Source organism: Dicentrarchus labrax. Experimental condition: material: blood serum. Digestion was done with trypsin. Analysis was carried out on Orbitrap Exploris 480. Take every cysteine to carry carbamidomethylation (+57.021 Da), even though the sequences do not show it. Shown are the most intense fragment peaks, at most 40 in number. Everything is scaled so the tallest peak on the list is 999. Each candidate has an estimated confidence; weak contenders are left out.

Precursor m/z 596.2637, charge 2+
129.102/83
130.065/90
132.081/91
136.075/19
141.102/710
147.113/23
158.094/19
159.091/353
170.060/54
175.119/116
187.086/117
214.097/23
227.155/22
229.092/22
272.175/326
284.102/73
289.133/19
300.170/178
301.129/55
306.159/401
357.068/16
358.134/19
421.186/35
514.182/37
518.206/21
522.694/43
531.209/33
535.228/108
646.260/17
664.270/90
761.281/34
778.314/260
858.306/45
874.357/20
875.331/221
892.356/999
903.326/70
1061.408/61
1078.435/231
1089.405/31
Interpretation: IWNNENDMR [0.99]
PTMs: none
Elemental formula: C49H74N16O17S
Calculated mass: 1190.5139 Da
Mass error: -0.8 ppm
Bond coverage: 8 of 8
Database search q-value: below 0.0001
Protein's organism: Dicentrarchus labrax
Measured neutral mass: 1190.513 Da
Peak labels: 158.094 y1-NH3; 159.091 immonium W; 175.119 y1; 229.092 internal NN; 272.175 a2; 289.133 y2-NH3; 300.170 b2; 301.129 internal WN; 306.159 y2; 358.134 internal NNE; 421.186 y3; 518.206 y4-NH3; 531.209 y8-NH3++; 535.228 y4; 646.260 y5-H2O; 664.270 y5; 761.281 y6-NH3; 778.314 y6; 875.331 y7-NH3; 892.356 y7; 1061.408 y8-NH3; 1078.435 y8